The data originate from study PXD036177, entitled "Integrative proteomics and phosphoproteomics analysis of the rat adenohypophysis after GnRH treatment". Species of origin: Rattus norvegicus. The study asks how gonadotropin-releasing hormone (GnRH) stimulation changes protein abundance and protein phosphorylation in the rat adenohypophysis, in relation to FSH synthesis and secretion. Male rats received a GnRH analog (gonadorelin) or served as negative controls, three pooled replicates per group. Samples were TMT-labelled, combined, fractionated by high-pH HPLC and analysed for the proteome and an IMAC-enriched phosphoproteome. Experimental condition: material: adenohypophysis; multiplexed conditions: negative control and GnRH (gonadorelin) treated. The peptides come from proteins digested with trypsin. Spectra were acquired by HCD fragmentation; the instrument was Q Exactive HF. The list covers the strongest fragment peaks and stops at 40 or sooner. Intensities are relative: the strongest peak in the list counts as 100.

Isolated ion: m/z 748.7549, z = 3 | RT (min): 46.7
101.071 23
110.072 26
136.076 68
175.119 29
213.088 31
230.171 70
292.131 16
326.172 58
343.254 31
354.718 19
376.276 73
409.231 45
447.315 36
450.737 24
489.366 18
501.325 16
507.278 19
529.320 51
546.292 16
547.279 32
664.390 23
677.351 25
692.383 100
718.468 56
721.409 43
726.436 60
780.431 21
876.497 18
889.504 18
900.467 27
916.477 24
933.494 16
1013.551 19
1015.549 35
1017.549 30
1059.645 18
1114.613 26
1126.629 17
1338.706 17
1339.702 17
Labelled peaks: 101.071 [Q immonium]; 110.072 [H immonium]; 136.076 [Y immonium]; 175.119 [y(1)]; 230.171 [intact tag]; 409.231 [y(3)]; 546.292 [y(4)]; 726.436 [b(6)]; 889.504 [b(7)]; 916.477 [y(7)]; 1015.549 [y(8)]; 1017.549 [b(8)]; 1114.613 [y(9)]
Ranked matches:
- (+229.16)-GAPISAYQIVVEQLHPHR (99%)
Elemental formula: C99[13C]4H163N28[15N]O27
Calculated mass: 2243.2378 Da
Error: +2.3 ppm
Bond coverage: 9 of 17
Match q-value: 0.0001
Protein: protein-tyrosine-phosphatase (Ptprk, A0ABK0LF19)
Residues: 623-640
Taxon: Rattus norvegicus
Neutral mass: 2243.243 Da